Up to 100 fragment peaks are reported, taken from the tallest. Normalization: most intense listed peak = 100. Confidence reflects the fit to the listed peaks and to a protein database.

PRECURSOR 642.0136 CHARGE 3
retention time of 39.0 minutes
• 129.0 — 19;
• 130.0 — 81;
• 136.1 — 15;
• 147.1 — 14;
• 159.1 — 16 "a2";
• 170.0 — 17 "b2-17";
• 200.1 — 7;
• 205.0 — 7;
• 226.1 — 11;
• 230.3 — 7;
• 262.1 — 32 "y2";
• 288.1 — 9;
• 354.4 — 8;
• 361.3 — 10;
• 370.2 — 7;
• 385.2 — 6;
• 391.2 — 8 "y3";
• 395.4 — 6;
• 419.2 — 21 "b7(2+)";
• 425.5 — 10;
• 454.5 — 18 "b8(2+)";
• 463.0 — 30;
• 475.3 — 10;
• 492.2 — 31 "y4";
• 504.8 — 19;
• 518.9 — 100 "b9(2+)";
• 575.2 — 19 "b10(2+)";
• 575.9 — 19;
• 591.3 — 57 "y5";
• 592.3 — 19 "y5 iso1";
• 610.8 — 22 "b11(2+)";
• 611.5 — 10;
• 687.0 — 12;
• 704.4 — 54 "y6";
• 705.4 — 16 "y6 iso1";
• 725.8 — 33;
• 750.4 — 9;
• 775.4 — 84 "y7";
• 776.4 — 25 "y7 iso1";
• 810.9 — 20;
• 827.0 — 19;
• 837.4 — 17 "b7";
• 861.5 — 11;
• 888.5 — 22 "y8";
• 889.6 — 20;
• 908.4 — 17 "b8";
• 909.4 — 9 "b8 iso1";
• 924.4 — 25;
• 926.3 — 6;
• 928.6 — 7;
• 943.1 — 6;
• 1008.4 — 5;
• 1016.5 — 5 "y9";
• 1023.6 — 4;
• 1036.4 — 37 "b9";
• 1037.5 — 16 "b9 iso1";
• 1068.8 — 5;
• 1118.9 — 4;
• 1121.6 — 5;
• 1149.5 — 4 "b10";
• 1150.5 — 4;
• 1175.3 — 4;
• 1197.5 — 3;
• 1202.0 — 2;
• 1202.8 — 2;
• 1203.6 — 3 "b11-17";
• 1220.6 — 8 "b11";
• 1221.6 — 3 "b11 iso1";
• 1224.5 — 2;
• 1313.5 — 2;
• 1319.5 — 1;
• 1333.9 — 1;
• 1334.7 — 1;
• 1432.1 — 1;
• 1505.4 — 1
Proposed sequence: SVHRDLEAQIAIVTESR (0.99)
Modified residues: none
Precursor error: +0.8 ppm
Cleavages seen: 9 of 16
Measured neutral mass: 1923.019 Da

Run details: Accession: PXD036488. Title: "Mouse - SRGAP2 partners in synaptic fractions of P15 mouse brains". Sample origin: Mus musculus. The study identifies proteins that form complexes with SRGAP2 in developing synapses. Sample details: strain: Swiss; material: brain synaptic membrane fraction; time: postnatal day 15; extract: co-immunoprecipitation, on-bead tryptic digest. The enzyme used for digestion was trypsin. Mass spectrometer: Orbitrap Fusion. Fragmentation method: HCD. The fragment scans are low resolution (about ±0.5 m/z).